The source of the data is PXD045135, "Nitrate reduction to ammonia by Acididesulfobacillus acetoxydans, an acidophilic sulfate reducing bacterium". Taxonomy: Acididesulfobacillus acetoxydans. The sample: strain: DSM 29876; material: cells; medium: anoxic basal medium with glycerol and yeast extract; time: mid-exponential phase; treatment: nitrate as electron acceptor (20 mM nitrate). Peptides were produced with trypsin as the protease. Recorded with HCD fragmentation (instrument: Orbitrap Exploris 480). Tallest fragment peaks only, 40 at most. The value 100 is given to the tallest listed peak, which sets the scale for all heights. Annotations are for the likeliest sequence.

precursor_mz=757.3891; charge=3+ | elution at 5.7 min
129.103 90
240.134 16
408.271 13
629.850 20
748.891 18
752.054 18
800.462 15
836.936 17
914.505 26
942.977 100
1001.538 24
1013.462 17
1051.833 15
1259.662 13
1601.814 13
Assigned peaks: y7 = 800.462; y9 +GG = 914.505; y10 +S = 1001.538; y17^2 = 836.936; y19^2 +PD = 942.977; b11 = 1013.462; y15-H2O^2 = 748.891
First choice: AGEKPDGTAADKQSGGPAEKISR, 90%
Mass error: +6.9 ppm
Intensity explained: 52%
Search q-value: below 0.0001
Protein match: HD/PDEase domain protein (DEACI_1275, A0A8S0VYY6)
Precursor neutral mass: 2269.145 Da